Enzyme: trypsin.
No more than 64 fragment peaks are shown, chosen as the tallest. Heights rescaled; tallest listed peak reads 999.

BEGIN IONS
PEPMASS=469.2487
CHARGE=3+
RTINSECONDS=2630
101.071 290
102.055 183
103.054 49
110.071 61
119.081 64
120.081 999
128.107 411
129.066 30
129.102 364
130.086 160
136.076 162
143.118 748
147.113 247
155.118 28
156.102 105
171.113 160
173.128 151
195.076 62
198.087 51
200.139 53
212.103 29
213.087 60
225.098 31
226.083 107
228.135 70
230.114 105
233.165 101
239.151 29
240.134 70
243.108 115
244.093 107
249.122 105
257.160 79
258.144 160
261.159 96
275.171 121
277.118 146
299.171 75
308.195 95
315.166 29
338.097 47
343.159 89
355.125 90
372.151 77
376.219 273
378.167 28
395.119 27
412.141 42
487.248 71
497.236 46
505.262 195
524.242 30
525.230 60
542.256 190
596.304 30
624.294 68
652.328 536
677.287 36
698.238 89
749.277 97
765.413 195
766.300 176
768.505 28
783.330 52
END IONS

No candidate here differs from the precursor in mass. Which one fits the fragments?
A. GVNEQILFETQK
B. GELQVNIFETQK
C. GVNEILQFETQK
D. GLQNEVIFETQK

Option D. Matches (b and y ions) = 6 for A, 6 for B, 5 for C and 9 for D.

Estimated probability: 99%
Identified fragments:
m/z 101.071: immonium Q
m/z 102.055: immonium E
m/z 120.081: immonium F
m/z 129.102: y1-18
m/z 130.086: y1-17
m/z 143.118: a2
m/z 147.113: y1
m/z 171.113: b2
m/z 212.103: internal-TQ-18
m/z 226.083: internal-NE-18
m/z 230.114: internal-TQ
m/z 233.165: internal-IF-28
m/z 243.108: internal-QN
m/z 244.093: internal-NE
m/z 249.122: internal-FE-28
m/z 257.160: y2-18
m/z 258.144: y2-17
m/z 261.159: internal-IF
m/z 275.171: y2
m/z 277.118: internal-FE
m/z 299.171: b3
m/z 343.159: internal-NEV
m/z 372.151: internal-QNE
m/z 376.219: y3
m/z 378.167: internal-FET
m/z 487.248: y4-18
m/z 505.262: y4
m/z 524.242: b5-18
m/z 525.230: b5-17
m/z 542.256: b5
m/z 624.294: b6-17
m/z 652.328: y5
m/z 765.413: y6